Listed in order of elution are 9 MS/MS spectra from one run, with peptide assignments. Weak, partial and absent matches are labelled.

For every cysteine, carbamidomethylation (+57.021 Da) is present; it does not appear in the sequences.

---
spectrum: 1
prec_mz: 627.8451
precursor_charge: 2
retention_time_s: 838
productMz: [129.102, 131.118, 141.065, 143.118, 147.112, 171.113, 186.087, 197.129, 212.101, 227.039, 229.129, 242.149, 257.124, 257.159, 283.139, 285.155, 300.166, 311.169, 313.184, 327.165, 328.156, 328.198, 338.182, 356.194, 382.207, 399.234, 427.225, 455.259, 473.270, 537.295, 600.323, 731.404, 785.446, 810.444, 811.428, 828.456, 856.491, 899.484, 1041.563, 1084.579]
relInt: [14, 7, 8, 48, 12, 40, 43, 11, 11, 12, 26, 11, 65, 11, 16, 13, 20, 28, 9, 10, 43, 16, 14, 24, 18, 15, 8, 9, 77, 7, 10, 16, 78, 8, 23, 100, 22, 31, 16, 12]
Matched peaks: y1 147.11 | y5 473.27 | y7 731.40 | y8 828.46 | y9 899.48 | y12 1084.58 | b2 171.11 | b4 285.16 | b5 356.19 | b6 427.23 | y1-H2O 129.10 | y5-H2O 455.26 | y8-H2O 810.44 | y8-NH3 811.43 | b5-H2O 338.18 | a2 143.12 | a4 257.16 | a5 328.20 | a6 399.23 | internal-AGG 186.09 | internal-AGGA 257.12 | internal-AAPS 327.17
Best candidate: VAGGAAPSK[Carbamyl]PASAK (90%)

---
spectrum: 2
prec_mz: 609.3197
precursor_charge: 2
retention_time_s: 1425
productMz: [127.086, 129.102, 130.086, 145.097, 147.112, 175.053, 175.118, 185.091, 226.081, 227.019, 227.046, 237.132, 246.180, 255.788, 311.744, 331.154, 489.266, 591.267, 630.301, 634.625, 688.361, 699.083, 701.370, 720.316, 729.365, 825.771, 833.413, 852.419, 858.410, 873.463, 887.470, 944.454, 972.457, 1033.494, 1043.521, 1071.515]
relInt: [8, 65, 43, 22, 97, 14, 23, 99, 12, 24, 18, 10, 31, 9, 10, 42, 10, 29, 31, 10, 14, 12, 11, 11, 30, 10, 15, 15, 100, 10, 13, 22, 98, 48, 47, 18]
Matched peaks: y1 147.11 | y2 246.18 | y4 489.27 | y8 887.47 | b1 175.05 | b2 331.15 | b5 630.30 | b6 729.37 | b7 858.41 | b8 972.46 | b9 1071.52 | y1-H2O 129.10 | y1-NH3 130.09 | a6 701.37 | a8 944.45 | a9 1043.52
Best candidate: [Carbamyl]-MRPTTVENVK (90%)

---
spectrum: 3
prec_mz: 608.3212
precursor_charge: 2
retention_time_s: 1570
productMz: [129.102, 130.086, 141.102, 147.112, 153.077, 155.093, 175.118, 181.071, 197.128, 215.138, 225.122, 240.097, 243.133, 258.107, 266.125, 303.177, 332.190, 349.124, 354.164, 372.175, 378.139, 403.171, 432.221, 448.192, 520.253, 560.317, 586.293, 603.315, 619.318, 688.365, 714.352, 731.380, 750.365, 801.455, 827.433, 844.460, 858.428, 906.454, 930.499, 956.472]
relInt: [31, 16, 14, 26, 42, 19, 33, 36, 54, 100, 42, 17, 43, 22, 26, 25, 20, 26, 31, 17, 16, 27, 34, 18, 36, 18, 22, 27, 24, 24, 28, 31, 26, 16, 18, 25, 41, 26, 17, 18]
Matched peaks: y1 175.12 | y2 303.18 | y3 432.22 | y4 603.32 | y5 731.38 | y6 844.46 | b2 243.13 | b3 372.18 | y4-NH3 586.29 | y5-NH3 714.35 | y6-NH3 827.43 | y7-NH3 956.47 | b2-H2O 225.12 | b3-H2O 354.16 | a2 215.14 | internal-EQ-H2O 240.10 | internal-EQ 258.11
Best candidate: ELELQK[Carbamyl]EQR (90%)

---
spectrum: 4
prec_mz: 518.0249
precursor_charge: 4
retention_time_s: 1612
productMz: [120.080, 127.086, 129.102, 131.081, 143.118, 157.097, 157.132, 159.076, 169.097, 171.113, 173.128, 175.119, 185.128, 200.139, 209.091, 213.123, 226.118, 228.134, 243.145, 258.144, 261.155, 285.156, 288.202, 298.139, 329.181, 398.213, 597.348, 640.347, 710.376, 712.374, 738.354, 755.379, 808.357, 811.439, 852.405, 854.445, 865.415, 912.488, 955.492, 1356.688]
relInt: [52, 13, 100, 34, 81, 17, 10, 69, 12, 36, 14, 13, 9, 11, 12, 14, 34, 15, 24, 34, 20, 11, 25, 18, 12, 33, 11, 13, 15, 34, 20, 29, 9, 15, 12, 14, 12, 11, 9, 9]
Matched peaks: none made
Best candidate: not identified

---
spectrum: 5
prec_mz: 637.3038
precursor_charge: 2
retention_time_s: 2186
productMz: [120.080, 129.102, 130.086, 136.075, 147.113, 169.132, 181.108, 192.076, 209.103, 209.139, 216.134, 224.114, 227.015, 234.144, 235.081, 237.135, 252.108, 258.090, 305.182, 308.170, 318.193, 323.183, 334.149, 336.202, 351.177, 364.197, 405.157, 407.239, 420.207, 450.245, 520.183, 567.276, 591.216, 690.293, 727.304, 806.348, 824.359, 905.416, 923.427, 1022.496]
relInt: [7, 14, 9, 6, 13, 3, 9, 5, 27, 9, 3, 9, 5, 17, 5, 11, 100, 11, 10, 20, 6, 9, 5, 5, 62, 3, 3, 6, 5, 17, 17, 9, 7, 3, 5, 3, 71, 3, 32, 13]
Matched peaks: y1 147.11 | y2 234.14 | y3 305.18 | y4 420.21 | y5 567.28 | y6 727.30 | y7 824.36 | y8 923.43 | y9 1022.50 | b2 252.11 | b3 351.18 | b4 450.25 | y1-H2O 129.10 | y1-NH3 130.09 | y2-H2O 216.13 | y7-H2O 806.35 | y8-H2O 905.42 | a2 224.11 | a3 323.18 | internal-HV-CO 209.14 | internal-HV 237.14 | internal-PC 258.09 | internal-HVV 336.20 | internal-PCF 405.16 | internal-PCFD 520.18 | imm. F 120.08
Best candidate: [Carbamyl]-AHVVPCFDASK (90%)

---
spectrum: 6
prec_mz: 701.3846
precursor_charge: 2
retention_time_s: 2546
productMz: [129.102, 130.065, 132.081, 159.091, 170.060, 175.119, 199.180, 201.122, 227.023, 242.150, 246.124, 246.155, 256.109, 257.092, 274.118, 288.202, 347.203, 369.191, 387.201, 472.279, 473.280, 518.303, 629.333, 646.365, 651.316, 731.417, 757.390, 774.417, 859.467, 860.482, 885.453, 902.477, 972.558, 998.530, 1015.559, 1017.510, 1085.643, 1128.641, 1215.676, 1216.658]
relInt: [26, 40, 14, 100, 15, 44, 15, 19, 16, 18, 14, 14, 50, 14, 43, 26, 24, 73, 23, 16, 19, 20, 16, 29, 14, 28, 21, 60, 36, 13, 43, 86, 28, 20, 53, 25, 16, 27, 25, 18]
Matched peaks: y1 175.12 | y2 246.16 | y3 347.20 | y4 518.30 | y5 646.37 | y6 774.42 | y7 902.48 | y8 1015.56 | y9 1128.64 | y10 1215.68 | b2 274.12 | b3 387.20 | y5-NH3 629.33 | y6-NH3 757.39 | y7-NH3 885.45 | y8-NH3 998.53 | b2-H2O 256.11 | b3-H2O 369.19 | a2 246.12 | internal-SL 201.12 | internal-LQ 242.15 | imm. W 159.09
Best candidate: WSLLQQQK[Carbamyl]TAR (90%)

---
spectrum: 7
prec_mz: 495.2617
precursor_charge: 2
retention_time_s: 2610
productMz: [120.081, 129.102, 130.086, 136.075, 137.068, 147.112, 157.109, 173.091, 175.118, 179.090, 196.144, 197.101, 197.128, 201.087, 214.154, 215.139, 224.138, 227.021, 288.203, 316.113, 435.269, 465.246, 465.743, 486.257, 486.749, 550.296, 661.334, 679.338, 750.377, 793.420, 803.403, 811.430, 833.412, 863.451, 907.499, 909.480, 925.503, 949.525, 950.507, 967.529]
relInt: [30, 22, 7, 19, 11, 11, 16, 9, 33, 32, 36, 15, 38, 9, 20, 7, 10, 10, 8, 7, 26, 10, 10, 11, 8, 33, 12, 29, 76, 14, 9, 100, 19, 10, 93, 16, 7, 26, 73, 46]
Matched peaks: none made
Best candidate: not identified

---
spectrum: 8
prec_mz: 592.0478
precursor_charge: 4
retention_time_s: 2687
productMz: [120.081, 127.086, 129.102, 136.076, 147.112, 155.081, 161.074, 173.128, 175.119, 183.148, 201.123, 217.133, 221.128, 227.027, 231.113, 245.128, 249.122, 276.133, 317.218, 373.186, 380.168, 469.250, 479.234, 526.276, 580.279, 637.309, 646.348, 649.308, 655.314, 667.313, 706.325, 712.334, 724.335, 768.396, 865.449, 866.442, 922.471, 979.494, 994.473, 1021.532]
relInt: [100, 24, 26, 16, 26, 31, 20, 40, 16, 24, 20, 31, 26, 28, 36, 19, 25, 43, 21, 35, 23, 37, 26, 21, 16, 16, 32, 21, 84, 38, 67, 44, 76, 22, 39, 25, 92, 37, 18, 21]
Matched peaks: none made
Best candidate: unassigned

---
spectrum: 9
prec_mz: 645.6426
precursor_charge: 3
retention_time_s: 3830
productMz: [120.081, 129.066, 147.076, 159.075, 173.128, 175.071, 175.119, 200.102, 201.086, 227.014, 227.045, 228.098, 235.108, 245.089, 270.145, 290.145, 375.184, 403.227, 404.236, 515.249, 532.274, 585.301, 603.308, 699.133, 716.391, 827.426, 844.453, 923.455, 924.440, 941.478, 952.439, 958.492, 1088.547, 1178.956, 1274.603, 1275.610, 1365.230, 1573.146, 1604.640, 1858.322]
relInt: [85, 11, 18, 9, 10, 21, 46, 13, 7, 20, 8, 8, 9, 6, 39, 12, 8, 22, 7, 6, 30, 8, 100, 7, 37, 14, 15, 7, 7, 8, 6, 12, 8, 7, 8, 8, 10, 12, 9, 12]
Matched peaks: y1 175.12 | y2 290.15 | y3 403.23 | y4 532.27 | y5 603.31 | y6 716.39 | y7 844.45 | y8 941.48 | y9 1088.55 | y11 1274.60 | y17^2 924.44 | b2 175.07 | b4 375.18 | y5-H2O 585.30 | y7-NH3 827.43 | y8-H2O 923.46 | b3-H2O 270.15 | b6-H2O 515.25 | a2 147.08 | internal-SA 159.08 | internal-AQ 200.10 | internal-AE 201.09 | internal-FN[Ammonia-loss] 245.09 | imm. F 120.08 | y11 M+1 1275.61
Best candidate: SSLSSAQADFN[Ammonia-loss]QLAELDR (50%); or SSLSSAQ[Ammonia-loss]ADFNQLAELDR (15%)

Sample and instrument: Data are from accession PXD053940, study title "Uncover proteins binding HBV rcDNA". Species: Homo sapiens. Proteolysis: trypsin. Run on Orbitrap Exploris 480, fragmented with HCD.